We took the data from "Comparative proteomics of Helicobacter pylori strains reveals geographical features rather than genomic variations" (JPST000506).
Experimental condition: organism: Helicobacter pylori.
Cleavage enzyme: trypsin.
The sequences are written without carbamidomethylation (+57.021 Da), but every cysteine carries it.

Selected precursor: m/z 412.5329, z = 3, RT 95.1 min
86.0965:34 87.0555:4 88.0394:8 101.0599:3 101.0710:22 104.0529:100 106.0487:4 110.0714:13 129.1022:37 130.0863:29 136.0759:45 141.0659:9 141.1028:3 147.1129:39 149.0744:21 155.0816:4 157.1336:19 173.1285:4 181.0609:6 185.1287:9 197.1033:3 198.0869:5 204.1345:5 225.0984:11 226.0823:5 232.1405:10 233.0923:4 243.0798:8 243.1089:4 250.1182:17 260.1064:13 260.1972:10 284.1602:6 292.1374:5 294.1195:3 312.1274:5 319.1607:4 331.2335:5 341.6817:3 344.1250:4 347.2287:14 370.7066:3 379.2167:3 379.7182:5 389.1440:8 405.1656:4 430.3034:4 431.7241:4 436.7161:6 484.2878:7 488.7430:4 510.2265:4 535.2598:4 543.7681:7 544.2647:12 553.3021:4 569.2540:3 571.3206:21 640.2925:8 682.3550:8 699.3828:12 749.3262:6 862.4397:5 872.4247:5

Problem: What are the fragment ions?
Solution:
86.0965 imm L/I
87.0555 imm N
101.0710 imm Q
104.0529 imm M
110.0714 imm H
129.1022 y1-H2O
130.0863 y1-NH3
136.0759 imm Y
147.1129 y1
197.1033 SH-CO internal
225.0984 SH internal
243.0798 b2-NH3
243.1089 QN internal
260.1064 b2
260.1972 y2
294.1195 SHS-H2O internal
312.1274 SHS internal
341.6817 y6-NH3++
347.2287 y3
431.7241 y7++
484.2878 y4
488.7430 y8++
543.7681 y9-H2O++
544.2647 y9-NH3++
571.3206 y5
682.3550 y6-NH3
699.3828 y6
862.4397 y7

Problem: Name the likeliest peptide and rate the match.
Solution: MQNYQSHSIK
Chance of being right: 0.99

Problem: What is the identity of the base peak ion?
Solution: Peak m/z 104.0529 -> imm M: the immonium ion of methionine.

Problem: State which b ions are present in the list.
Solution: b2.

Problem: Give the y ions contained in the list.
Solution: y1, y2, y3, y4, y5, y6, y7 and y8.